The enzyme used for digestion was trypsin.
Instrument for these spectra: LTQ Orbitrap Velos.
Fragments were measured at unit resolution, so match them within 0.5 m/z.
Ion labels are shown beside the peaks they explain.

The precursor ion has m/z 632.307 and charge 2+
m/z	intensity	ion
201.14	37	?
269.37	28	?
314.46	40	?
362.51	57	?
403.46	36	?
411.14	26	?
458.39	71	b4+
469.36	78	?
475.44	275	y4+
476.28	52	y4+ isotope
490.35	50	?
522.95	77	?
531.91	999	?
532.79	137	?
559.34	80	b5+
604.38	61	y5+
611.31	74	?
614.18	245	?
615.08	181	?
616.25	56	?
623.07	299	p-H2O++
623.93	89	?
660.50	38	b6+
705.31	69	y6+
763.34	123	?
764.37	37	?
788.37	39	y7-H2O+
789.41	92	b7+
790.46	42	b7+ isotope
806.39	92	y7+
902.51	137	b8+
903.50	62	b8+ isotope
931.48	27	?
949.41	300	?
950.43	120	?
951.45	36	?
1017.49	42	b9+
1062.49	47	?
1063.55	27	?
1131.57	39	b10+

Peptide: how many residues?
Length: 11 residues.

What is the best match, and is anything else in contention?
* SKELTTEIDNN (99%)

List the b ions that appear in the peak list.
b4, b5, b6, b7, b8, b9 and b10.

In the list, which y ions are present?
y4, y5, y6 and y7.